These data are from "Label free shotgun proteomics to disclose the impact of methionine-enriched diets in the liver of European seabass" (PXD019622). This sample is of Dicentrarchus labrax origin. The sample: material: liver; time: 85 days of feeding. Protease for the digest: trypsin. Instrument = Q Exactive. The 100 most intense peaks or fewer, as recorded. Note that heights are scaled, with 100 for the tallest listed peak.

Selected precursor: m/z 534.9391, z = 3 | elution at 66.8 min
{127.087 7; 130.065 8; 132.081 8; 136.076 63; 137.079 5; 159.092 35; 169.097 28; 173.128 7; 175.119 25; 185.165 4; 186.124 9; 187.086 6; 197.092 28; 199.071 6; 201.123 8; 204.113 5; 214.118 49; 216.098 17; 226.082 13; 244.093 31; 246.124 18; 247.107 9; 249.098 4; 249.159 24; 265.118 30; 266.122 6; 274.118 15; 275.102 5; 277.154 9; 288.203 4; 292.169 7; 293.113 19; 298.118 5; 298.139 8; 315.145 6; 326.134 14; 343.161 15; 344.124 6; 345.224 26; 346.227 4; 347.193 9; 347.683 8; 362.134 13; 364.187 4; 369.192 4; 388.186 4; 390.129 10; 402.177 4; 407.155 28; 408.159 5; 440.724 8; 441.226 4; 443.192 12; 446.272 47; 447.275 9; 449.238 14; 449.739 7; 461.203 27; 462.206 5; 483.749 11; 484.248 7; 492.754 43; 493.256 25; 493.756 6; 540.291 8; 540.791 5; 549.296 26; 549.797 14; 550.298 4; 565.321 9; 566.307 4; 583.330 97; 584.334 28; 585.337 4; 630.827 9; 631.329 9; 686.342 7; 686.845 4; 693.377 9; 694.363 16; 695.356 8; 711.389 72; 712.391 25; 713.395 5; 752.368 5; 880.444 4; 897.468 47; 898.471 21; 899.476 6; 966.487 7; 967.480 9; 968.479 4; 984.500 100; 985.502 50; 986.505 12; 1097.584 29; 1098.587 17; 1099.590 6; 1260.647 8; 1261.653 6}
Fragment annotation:
- 175.119: y_1
- 288.203: y_2
- 345.224: y_3
- 446.272: y_4
- 583.330: y_5
- 292.169: y_5^2+
- 711.389: y_6
- 897.468: y_7
- 449.238: y_7^2+
- 984.500: y_8
- 492.754: y_8^2+
- 1097.584: y_9
- 549.296: y_9^2+
- 1260.647: y_10
- 630.827: y_10^2+
- 752.368: y_12^2+
- 214.118: b_2
- 343.161: b_3
- 565.321: y_5-H2O
- 566.307: y_5-NH3
- 693.377: y_6-H2O
- 694.363: y_6-NH3
- 347.193: y_6-H2O^2+
- 347.683: y_6-NH3^2+
- 880.444: y_7-NH3
- 440.724: y_7-NH3^2+
- 966.487: y_8-H2O
- 967.480: y_8-NH3
- 483.749: y_8-H2O^2+
- 540.291: y_9-H2O^2+
- 686.342: y_11-H2O^2+
- 197.092: b_2-NH3
- 326.134: b_3-NH3
- 186.124: a_2
- 173.128: int(LS-CO)
- 201.123: int(LS)
- 216.098: int(NE-CO)
- 226.082: int(NE-H2O)
- 244.093: int(NE)
- 246.124: int(SW-CO)
- 249.159: int(YL-CO)
- 265.118: int(EY-CO)
- 266.122: int(QH)
- 274.118: int(SW)
- 275.102: int(EY-H2O)
- 277.154: int(YL)
- 293.113: int(EY)
- 315.145: int(WQ)
- 364.187: int(YLS)
- 402.177: int(SWQ)
- 407.155: int(NEY)
- 136.076: imm. Y
- 159.092: imm. W
- 137.079: imm. Y isotope
- 346.227: y_3 isotope
- 408.159: int(NEY) isotope
- 441.226: y_7-NH3^2+ isotope
- 447.275: y_4 isotope
- 449.739: y_7^2+ isotope
- 484.248: y_8-H2O^2+ isotope
- 493.256: y_8^2+ isotope
- 493.756: y_8^2+ 2nd isotope
- 540.791: y_9-H2O^2+ isotope
- 549.797: y_9^2+ isotope
- 550.298: y_9^2+ 2nd isotope
- 584.334: y_5 isotope
- 585.337: y_5 2nd isotope
- 631.329: y_10^2+ isotope
- 686.845: y_11-H2O^2+ isotope
- 712.391: y_6 isotope
- 713.395: y_6 2nd isotope
- 898.471: y_7 isotope
- 899.476: y_7 2nd isotope
- 968.479: y_8-NH3 isotope
- 985.502: y_8 isotope
- 986.505: y_8 2nd isotope
- 1098.587: y_9 isotope
- 1099.590: y_9 2nd isotope
- 1261.653: y_10 isotope
Peptide call: VNEYLSWQHTGLR
Estimated probability: 99%
Alternatives: none
Mods: none
Theoretical neutral mass: 1601.7950 Da
Mass error: +0.3 ppm
Share of listed intensity explained: 88%
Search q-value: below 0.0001
Source protein: glutathione transferase (gstt1b, A0A8C4EVK3)
Location: 121-133
Measured neutral mass: 1601.795 Da
Residues whose order the peaks leave open: none